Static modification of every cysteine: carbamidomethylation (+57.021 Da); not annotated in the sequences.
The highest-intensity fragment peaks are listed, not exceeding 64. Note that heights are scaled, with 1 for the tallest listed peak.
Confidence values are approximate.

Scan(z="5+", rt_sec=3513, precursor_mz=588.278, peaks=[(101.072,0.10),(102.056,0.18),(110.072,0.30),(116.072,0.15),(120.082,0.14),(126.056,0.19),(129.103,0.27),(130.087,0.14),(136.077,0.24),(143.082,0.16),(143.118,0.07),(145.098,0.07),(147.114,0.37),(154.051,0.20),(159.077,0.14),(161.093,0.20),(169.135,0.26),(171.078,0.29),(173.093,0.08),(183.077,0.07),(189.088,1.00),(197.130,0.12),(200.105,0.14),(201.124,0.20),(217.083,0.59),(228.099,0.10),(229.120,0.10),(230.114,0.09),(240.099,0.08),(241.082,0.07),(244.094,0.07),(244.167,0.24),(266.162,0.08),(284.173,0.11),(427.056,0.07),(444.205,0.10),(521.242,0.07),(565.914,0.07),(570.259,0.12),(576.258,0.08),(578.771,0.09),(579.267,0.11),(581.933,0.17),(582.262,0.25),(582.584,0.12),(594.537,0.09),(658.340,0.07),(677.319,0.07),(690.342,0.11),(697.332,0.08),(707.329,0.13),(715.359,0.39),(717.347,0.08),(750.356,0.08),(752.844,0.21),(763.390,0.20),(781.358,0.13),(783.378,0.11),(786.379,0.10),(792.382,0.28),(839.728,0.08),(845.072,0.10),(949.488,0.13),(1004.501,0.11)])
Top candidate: SESTGTPGHLRSDTEHSTNEVGTLCHK (0.90)
PTMs: only the fixed ones | Backbone bonds with an ion: 8 of 26 | Source protein: Oxidation resistance protein 1 (OXR1, Q8N573) | Location: 386-412 | Organism: Homo sapiens | Precursor neutral mass: 2936.354 Da | Order not shown by the fragments: S1-E2, S3-T4, G5-T6, P7-V21, T23-L24
Fragment matches: y1 = 147.114; y2 = 284.173; y3 = 444.205; y5 = 658.340; y6 = 715.359; y21+++ = 792.382; y23+++ = 845.072; b2 = 217.083; y1-H2O = 129.103; y1-NH3 = 130.087; y2-H2O = 266.162; a2 = 189.088; imm. E = 102.056; imm. H = 110.072

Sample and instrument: Sample species: Homo sapiens. Conditions of this sample: material: colorectal tissue, microdissected cells (FFPE); clinical group: adenoma. Peptides were produced with trypsin as the protease. Precursor fragmentation: HCD.